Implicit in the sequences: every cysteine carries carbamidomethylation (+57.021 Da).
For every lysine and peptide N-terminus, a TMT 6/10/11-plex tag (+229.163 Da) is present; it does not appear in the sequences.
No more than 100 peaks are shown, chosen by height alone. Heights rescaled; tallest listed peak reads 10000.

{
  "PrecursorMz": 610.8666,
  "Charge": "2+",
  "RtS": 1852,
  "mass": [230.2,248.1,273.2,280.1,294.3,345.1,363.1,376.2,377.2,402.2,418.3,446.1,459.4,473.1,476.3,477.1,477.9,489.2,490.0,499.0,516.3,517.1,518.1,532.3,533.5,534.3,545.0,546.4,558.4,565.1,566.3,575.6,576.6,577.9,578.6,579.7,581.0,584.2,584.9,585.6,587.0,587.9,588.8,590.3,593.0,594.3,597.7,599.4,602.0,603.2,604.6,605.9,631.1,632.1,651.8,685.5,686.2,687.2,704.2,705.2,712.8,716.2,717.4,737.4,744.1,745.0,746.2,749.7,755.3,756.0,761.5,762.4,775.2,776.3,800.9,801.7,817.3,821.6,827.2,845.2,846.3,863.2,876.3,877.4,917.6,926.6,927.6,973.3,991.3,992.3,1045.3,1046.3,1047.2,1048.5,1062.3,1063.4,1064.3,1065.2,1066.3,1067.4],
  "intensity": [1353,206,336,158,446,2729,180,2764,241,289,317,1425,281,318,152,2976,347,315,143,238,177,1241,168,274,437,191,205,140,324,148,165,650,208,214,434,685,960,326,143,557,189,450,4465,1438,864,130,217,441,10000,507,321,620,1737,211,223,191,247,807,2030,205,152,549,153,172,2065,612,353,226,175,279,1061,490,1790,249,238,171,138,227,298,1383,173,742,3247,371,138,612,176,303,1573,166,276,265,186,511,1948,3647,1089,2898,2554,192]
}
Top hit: DTANLTK
Assignment confidence: 99%
PTMs: only the fixed ones; Explained intensity: 49%; Bonds covered: 6 of 6; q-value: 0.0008; Species: Mus musculus; Stretches of unproven order: none
Fragment annotation:
345.1 → b1
376.2 → y1
377.2 → y1 isotope
446.1 → b2
477.1 → y2
489.2 → a3
499.0 → b3-18
517.1 → b3
518.1 → b3 isotope
590.3 → y3
602.0 → precursor-18^2+
631.1 → b4
632.1 → b4 isotope
686.2 → y4-18
687.2 → y4-17
704.2 → y4
705.2 → y4 isotope
744.1 → b5
745.0 → b5 isotope
775.2 → y5
776.3 → y5 isotope
827.2 → b6-18
845.2 → b6
846.3 → b6 isotope
876.3 → y6
877.4 → y6 isotope

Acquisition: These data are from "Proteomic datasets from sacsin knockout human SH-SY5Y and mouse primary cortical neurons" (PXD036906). The sample analysed here came from Mus musculus. Cleavage enzyme: trypsin. Dissociation method: CID. MS2 resolution: low (0.5 m/z tolerance).